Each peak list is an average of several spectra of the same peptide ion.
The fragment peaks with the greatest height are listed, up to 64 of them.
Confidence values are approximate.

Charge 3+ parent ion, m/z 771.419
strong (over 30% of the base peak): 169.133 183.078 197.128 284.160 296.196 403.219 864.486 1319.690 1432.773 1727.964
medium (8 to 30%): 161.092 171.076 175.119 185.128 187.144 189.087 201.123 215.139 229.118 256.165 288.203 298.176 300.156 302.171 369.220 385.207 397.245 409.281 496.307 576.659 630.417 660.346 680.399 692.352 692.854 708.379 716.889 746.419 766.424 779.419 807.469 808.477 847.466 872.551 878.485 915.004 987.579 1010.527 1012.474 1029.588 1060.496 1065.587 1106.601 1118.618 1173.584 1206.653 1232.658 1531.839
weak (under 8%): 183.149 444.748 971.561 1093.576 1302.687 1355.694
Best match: HVQPVFAVLDPVYTYTLPPR, probability 90%
PTMs: none | Theoretical neutral mass: 2311.2365 Da | Share of listed intensity explained: 12%
Assigned peaks: 175.12 = y(1), 369.22 = y(3), 746.42 = y(6), 847.47 = y(7), 1010.53 = y(8), 1206.65 = y(10), 708.38 = b(6), 779.42 = b(7), 878.49 = b(8), 1106.60 = b(10)

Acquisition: This sample is of Escherichia coli origin. The experiment used HCD for fragmentation.